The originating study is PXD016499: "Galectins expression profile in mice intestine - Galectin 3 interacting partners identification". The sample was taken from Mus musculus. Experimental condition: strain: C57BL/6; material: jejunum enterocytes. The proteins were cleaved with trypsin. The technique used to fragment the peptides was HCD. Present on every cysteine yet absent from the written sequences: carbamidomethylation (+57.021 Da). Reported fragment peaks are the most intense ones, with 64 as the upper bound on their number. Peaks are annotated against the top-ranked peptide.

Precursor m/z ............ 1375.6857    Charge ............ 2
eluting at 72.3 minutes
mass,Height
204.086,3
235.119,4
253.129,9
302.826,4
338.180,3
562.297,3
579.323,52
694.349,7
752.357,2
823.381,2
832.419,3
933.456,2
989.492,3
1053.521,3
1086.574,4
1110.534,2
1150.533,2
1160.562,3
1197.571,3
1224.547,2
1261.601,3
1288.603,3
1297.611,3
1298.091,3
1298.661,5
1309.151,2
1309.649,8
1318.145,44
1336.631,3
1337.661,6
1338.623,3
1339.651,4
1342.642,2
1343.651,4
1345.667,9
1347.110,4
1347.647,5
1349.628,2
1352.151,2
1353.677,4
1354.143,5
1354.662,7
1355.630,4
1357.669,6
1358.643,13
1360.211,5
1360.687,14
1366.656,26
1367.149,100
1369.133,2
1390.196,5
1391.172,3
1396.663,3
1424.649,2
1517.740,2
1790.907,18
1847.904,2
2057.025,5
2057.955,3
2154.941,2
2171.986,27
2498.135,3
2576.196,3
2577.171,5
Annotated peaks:
338.180 → y(2)
562.297 → y(4)-NH3
579.323 → y(4)
694.349 → y(5)
823.381 → y(6)
832.419 → y(13)++
989.492 → y(16)++
1053.521 → y(17)++
1110.534 → y(18)++
1150.533 → b(20)++
1197.571 → y(20)++
1224.547 → b(11)
1261.601 → y(21)++
1288.603 → b(22)++
1309.151 → y(22)-H2O++
1309.649 → y(10)-NH3
1318.145 → y(22)++
1366.656 → parent-H2O++
1367.149 → parent-NH3++
1396.663 → y(11)-NH3
1424.649 → b(13)
1847.904 → y(15)-NH3
2154.941 → b(19)-NH3
2171.986 → b(19)
2576.196 → b(22)
Candidates, best first: {"DLQSSNQLSNHISSLFREDQIYR": "90%"}
Modified residues: none
Formula: C117H184N36O41
Calculated mass: 2749.3420 Da
Precursor neutral mass: 2749.357 Da